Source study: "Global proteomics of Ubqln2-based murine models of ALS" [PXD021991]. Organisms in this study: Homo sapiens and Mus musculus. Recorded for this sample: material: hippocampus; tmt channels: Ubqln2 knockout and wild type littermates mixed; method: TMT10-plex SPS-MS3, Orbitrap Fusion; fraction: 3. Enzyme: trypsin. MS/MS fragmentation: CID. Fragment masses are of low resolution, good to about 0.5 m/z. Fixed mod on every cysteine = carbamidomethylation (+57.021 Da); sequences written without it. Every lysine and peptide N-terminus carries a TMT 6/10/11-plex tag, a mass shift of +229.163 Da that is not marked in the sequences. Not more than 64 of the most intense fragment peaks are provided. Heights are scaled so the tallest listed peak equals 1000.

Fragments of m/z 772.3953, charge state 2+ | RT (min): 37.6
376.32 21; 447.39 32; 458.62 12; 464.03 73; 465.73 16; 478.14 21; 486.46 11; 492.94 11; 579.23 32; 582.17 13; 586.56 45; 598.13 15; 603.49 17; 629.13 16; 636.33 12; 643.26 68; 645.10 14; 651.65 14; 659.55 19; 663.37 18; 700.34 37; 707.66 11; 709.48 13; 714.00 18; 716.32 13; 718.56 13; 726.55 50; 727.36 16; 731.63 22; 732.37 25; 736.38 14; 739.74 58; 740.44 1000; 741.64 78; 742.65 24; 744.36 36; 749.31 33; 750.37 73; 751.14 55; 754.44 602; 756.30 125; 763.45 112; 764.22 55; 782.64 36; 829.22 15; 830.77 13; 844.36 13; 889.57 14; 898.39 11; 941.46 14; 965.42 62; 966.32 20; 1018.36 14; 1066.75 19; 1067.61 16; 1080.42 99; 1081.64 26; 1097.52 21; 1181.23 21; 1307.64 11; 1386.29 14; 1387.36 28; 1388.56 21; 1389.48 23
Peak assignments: 1080.42 [b8]; 464.03 [y4]; 478.14 [b2]
Peptide matches:
  TFTPSTTDTSTR	probable, 90%
Modified residues: only the fixed ones; Precursor mass error: +2.1 ppm; Explained intensity: 6%; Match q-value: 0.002; Source protein: C5a anaphylatoxin chemotactic receptor 1 (C5ar1, P30993); Protein's organism: Mus musculus; Precursor neutral mass: 1542.776 Da; Residues whose order the peaks leave open: T1-F2, T3-D8, T9-R12